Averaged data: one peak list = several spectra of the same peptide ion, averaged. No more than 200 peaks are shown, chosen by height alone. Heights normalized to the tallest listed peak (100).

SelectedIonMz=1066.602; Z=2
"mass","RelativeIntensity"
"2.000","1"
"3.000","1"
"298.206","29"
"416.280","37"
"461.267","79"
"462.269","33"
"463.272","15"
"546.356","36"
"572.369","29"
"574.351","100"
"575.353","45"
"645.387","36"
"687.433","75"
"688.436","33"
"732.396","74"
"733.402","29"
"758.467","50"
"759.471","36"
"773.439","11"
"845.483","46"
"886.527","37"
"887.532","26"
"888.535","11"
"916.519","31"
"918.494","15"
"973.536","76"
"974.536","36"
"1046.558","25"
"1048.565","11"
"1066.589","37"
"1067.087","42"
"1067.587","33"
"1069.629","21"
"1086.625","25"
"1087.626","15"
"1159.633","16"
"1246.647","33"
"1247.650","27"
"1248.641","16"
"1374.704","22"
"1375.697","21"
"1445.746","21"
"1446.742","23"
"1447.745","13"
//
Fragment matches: 416.280: y4+, 572.369: y6+ +GV, 732.396: y7+ +C(+57.02), 845.483: y8+ +I, 916.519: y9+ +A, 973.536: y10+ +G, 1086.625: y11+ +L, 1246.647: y12+ +C(+57.02), 1374.704: y13+ +Q, 1445.746: y14+ +A, 298.206: b3+ +ALL, 461.267: b4+ +Y, 574.351: b5+ +I, 687.433: b6+ +I, 758.467: b7+ +A, 886.527: b8+ +Q, 1046.558: b9+ +C(+57.02), 1159.633: b10+ +L, 546.356: a5+, 1066.589: p++, 462.269: b4+ 13C, 463.272: b4+ 13C2, 575.353: b5+ 13C, 688.436: b6+ 13C, 733.402: y7+ 13C, 759.471: b7+ 13C, 887.532: b8+ 13C, 888.535: b8+ 13C2, 974.536: y10+ 13C, 1067.087: p++ 13C, 1067.587: p++ 13C2, 1087.626: y11+ 13C, 1247.650: y12+ 13C, 1248.641: y12+ 13C2, 1375.697: y13+ 13C, 1446.742: y14+ 13C, 1447.745: y14+ 13C2
Leading candidate: ALLYIIAQC(+57.02)LGAIC(+57.02)GVGLVK [0.99]
Formula: C97H166N24O25S2 | Monoisotopic mass: 2131.1897 Da | Bond coverage: 13 of 19

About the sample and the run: The sample originates from Zea mays. Fragment ions were generated by CID.